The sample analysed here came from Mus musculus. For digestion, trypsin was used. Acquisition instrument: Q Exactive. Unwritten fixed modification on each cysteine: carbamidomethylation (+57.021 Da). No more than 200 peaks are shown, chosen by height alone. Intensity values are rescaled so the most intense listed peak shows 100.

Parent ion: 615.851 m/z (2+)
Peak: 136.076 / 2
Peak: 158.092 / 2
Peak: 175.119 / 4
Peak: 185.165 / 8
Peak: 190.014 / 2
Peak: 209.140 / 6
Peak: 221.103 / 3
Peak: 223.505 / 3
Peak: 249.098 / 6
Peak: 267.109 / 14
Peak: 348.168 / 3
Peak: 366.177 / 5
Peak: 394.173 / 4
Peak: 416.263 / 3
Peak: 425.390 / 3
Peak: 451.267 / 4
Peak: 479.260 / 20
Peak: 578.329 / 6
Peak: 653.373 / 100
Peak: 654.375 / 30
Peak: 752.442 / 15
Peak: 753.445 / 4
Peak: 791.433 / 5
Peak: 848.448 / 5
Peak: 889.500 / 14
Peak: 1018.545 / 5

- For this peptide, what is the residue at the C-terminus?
  Arginine [R].

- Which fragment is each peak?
  175.119 -> y1 +R, 653.373 -> y6, 752.442 -> y7 +V, 889.500 -> y8 +H, 1018.545 -> y9 +E, 479.260 -> b4, 578.329 -> b5 +V, 158.092 -> y1-NH3, 185.165 -> a2, 451.267 -> a4, 249.098 -> internal EH-H2O, 267.109 -> internal EH, 348.168 -> internal VEH-H2O, 366.177 -> internal VEH, 654.375 -> y6 isotope, 753.445 -> y7 isotope

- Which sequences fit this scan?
    LVEHVPGQPVR (secure, 99%)

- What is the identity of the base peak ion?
  m/z 653.373 = y6; the last 6 residues (PGQPVR), charge 1+.

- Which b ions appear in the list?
  b4 and b5.

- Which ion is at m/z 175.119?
  m/z 175.119: y1, the last residue (R), charge 1+.

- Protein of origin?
  Laminin subunit alpha-2 (Lama2, Q60675), residues 65 to 75.